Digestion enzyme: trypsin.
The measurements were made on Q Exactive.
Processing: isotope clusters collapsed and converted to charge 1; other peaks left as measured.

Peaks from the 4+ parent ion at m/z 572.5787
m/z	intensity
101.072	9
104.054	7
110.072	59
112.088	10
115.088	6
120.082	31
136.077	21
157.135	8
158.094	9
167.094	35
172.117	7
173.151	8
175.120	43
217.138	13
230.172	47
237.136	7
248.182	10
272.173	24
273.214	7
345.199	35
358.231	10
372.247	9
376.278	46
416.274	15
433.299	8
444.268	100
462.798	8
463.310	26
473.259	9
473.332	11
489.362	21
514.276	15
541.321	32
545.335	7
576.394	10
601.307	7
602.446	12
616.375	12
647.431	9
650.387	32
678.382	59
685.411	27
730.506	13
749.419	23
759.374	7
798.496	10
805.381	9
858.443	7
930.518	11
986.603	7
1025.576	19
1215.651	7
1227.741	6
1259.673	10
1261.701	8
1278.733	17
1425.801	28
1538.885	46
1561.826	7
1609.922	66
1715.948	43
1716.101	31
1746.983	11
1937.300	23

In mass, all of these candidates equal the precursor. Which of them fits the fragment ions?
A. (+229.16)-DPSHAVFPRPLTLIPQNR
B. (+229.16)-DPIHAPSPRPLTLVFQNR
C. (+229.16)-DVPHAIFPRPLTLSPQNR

Candidate C.

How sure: very high
Marked peaks: b2 (444.268), y14 (1609.922), b4 (678.382), imm H (110.072), whole tag (230.172), y13 (1538.885), y1 (175.120), b1 (345.199), a4 (650.387), b3 (541.321), imm F (120.082), y12 (1425.801), b5 (749.419), y9 (1025.576), y11 (1278.733), y4 (514.276), a2 (416.274), y15 (1746.983), imm R-NH3 (112.088), imm Q (101.072), y1-NH3 (158.094), y11-NH3 (1261.701), y5 (601.307)